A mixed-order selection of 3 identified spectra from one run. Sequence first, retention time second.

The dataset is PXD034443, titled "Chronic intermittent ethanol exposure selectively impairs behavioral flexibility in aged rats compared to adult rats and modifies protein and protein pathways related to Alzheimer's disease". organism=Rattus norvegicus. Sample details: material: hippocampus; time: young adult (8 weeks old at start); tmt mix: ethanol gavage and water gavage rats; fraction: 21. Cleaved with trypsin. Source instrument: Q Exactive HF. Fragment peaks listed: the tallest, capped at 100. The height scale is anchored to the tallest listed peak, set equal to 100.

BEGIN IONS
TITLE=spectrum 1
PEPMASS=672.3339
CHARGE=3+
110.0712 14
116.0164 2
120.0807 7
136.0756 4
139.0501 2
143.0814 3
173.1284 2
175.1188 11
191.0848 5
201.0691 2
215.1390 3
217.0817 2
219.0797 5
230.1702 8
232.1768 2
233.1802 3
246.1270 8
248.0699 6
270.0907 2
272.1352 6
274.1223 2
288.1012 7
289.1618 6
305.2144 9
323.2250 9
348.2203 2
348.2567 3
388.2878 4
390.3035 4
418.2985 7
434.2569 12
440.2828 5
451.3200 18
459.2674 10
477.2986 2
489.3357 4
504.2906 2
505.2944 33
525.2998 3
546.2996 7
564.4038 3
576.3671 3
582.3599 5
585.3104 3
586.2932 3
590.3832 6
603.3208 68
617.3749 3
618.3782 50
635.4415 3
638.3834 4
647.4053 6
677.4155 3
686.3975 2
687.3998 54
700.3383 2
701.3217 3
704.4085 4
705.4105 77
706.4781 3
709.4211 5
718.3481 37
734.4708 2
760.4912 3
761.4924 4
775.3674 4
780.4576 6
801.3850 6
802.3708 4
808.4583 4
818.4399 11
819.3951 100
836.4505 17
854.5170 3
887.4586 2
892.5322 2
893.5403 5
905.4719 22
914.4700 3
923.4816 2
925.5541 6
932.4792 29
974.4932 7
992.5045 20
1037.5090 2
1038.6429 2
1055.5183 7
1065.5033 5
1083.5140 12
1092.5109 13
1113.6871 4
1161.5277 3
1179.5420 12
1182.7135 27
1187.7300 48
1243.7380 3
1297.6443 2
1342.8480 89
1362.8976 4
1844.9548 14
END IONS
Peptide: [TMTpro]-EAISMSC[Carbamidomethyl]ITN[Deamidated]GSGINR
ID confidence: 99%
Fragment matches:
- y1 +R, 175.1188
- y2 +N, 289.1618
- y4 +GI, 459.2674
- y5 +S, 546.2996
- y6 +G, 603.3208
- y7 +N[Deamidated], 718.3481
- y8 +T, 819.3951
- y9 +I, 932.4792
- y10 +C[Carbamidomethyl], 1092.5109
- y11 +S, 1179.5420
- b1 +[TMTpro]-E, 434.2569
- b2 +A, 505.2944
- b3 +I, 618.3782
- b4 +S, 705.4105
- b5 +M, 836.4505
- b6 +S, 923.4816
- b7 +C[Carbamidomethyl], 1083.5140
- b9 +IT, 1297.6443
- y2-NH3, 272.1352
- y6-H2O, 585.3104
- y6-NH3, 586.2932
- y7-H2O, 700.3383
- y7-NH3, 701.3217
- y8-H2O, 801.3850
- y8-NH3, 802.3708
- y9-H2O, 914.4700
- y11-H2O, 1161.5277
- b4-H2O, 687.3998
- b5-H2O, 818.4399
- b6-H2O, 905.4719
- b7-H2O, 1065.5033
- a2, 477.2986
- a3, 590.3832
- a4, 677.4155
- a5, 808.4583
- a7, 1055.5183
- int SM-CO, 191.0848
- int SM-H2O, 201.0691
- int IT, 215.1390
- int TN[Deamidated], 217.0817
- int SM, 219.0797
- int C[Carbamidomethyl]I-CO, 246.1270
- int SC[Carbamidomethyl], 248.0699
- int C[Carbamidomethyl]I, 274.1223
- tag ion, 305.2144
RT: 64.2 min

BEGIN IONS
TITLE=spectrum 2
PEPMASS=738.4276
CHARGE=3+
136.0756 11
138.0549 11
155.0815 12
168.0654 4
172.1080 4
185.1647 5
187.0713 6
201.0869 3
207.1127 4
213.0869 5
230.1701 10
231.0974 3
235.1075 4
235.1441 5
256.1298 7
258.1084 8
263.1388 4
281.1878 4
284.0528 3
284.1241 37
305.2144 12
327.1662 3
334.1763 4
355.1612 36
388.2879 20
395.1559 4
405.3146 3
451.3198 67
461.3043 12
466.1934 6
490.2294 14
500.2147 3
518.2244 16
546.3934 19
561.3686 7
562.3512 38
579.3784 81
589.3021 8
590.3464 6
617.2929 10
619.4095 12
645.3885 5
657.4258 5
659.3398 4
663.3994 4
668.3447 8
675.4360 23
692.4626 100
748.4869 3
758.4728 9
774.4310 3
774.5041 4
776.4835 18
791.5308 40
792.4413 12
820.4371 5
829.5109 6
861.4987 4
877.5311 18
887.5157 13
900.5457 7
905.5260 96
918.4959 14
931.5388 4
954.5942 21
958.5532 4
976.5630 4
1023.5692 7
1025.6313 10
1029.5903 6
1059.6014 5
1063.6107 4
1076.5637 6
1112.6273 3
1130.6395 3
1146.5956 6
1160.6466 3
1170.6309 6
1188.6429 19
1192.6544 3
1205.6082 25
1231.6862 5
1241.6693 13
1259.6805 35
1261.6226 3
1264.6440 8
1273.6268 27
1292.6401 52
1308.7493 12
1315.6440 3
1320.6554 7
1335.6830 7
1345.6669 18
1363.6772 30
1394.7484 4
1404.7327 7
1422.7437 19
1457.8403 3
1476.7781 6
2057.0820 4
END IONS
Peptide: LK[TMTpro]ETEPGEAYVIQK[TMTpro]
ID confidence: 99%
Fragment matches:
- y1 +K[TMTpro], 451.3198
- y2 +Q, 579.3784
- y3 +I, 692.4626
- y4 +V, 791.5308
- y5 +Y, 954.5942
- y6 +A, 1025.6313
- y9 +PGE, 1308.7493
- b2 +LK[TMTpro], 546.3934
- b3 +E, 675.4360
- b4 +T, 776.4835
- b5 +E, 905.5260
- b7 +PG, 1059.6014
- b8 +E, 1188.6429
- b9 +A, 1259.6805
- b10 +Y, 1422.7437
- y2-H2O, 561.3686
- y2-NH3, 562.3512
- y4-NH3, 774.5041
- b3-H2O, 657.4258
- b4-H2O, 758.4728
- b5-H2O, 887.5157
- b8-H2O, 1170.6309
- b9-H2O, 1241.6693
- b10-H2O, 1404.7327
- a4, 748.4869
- a5, 877.5311
- a8, 1160.6466
- a9, 1231.6862
- a10, 1394.7484
- int PG, 155.0815
- int GE, 187.0713
- int EA, 201.0869
- int AY-CO, 207.1127
- int ET-H2O, 213.0869
- int ET, 231.0974
- int AY, 235.1075
- int YV-CO, 235.1441
- int GEA, 258.1084
- int YV, 263.1388
- int EPG, 284.1241
- int AYV, 334.1763
- int PGEA, 355.1612
- int PGEAY, 518.2244
- int PGEAYV, 617.2929
- int K[TMTpro]ET-H2O, 645.3885
- int K[TMTpro]ET, 663.3994
- int K[TMTpro]ETE, 792.4413
- imm. Y, 136.0756
- tag ion, 305.2144
RT: 49.1 min

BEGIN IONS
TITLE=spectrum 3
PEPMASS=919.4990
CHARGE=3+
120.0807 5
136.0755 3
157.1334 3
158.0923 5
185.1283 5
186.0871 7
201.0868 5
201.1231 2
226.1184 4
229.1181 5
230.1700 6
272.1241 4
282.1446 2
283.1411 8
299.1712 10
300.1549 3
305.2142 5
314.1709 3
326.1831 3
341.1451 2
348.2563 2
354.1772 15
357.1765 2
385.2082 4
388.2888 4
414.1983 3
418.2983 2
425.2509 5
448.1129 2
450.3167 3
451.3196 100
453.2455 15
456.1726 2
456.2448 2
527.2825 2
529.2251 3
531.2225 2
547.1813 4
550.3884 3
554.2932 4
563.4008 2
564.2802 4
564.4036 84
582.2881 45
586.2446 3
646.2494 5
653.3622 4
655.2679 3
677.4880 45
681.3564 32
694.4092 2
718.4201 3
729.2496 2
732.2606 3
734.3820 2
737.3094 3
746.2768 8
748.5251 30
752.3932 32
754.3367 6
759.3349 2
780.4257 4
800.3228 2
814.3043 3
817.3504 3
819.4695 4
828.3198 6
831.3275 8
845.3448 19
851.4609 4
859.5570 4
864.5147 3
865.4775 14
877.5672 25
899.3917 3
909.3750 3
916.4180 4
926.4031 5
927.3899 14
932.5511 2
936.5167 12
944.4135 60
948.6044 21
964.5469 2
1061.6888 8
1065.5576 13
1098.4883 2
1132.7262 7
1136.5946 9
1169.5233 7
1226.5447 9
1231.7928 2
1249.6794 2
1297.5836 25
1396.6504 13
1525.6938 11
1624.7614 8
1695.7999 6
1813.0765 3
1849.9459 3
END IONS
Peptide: NAIDDGC[Carbamidomethyl]VVPGAGAVEVALAEALIK[TMTpro]
ID confidence: 99%
Fragment matches:
- y1 +K[TMTpro], 451.3196
- y2 +I, 564.4036
- y3 +L, 677.4880
- y4 +A, 748.5251
- y5 +E, 877.5672
- y6 +A, 948.6044
- y7 +L, 1061.6888
- y8 +A, 1132.7262
- y9 +V, 1231.7928
- y16, 1813.0765
- b2 +NA, 186.0871
- b3 +I, 299.1712
- b4 +D, 414.1983
- b5 +D, 529.2251
- b6 +G, 586.2446
- b7 +C[Carbamidomethyl], 746.2768
- b8 +V, 845.3448
- b9 +V, 944.4135
- b11 +PG, 1098.4883
- b12 +A, 1169.5233
- b13 +G, 1226.5447
- b14 +A, 1297.5836
- b15 +V, 1396.6504
- b16 +E, 1525.6938
- b17 +V, 1624.7614
- b18 +A, 1695.7999
- y5-H2O, 859.5570
- b3-NH3, 282.1446
- b7-NH3, 729.2496
- b8-NH3, 828.3198
- b9-H2O, 926.4031
- b9-NH3, 927.3899
- a2, 158.0923
- a8, 817.3504
- a9, 916.4180
- int AI-CO, 157.1334
- int AI, 185.1283
- int AE, 201.0868
- int ID-CO, 201.1231
- int PGA, 226.1184
- int ID, 229.1181
- int AEA, 272.1241
- int PGAG, 283.1411
- int AID, 300.1549
- int LAE, 314.1709
- int PGAGA, 354.1772
- int GAVE, 357.1765
- int ALAE, 385.2082
- int DDGC[Carbamidomethyl], 448.1129
- int PGAGAV, 453.2455
- tag ion, 305.2142
RT: 105.5 min